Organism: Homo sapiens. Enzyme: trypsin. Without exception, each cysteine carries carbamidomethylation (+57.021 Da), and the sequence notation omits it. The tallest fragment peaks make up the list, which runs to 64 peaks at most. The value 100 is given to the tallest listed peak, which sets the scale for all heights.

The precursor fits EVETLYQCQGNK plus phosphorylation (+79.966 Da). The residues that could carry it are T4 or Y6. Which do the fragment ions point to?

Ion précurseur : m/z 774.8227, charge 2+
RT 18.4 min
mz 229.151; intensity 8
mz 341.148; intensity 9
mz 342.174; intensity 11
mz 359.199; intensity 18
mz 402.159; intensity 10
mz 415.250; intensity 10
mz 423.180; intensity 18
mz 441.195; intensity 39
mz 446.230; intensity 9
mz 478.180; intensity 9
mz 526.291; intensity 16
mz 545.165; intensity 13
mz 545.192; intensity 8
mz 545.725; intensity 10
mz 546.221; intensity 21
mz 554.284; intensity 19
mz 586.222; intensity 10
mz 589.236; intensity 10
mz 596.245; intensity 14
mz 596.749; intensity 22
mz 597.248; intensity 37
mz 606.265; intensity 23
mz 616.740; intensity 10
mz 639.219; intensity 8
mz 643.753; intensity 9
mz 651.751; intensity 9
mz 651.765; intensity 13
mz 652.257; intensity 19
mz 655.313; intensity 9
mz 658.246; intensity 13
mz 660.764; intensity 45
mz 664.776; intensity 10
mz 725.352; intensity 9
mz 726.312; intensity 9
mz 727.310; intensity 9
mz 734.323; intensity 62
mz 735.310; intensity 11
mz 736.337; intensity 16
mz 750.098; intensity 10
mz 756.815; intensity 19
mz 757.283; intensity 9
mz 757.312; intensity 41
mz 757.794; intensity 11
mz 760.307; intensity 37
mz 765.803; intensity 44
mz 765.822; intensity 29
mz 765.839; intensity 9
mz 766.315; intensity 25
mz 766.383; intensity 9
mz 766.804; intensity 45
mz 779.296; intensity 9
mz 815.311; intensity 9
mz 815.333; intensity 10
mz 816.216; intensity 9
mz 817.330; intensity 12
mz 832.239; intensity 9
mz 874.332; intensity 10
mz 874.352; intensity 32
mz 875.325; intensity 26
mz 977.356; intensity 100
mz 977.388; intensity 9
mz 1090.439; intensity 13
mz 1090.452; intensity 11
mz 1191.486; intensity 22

The site is Y6: EVETLY(+79.97)QCQGNK. Ion(s) y(8)++ at 545.725, y(7) at 977.356 and y(8) at 1090.439: match for Y6, no match for T4.

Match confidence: 99%
Fragment matches:
441.195 b(4)-H2O
446.230 y(4)
545.725 y(8)++
554.284 b(5)-H2O
589.236 y(5)-NH3
596.245 y(9)++
606.265 y(5)
651.765 y(10)-H2O++
652.257 y(10)-NH3++
660.764 y(10)++
734.323 y(6)
765.822 p-H2O++
766.315 p-NH3++
815.333 b(6)
977.356 y(7)
1090.439 y(8)
1191.486 y(9)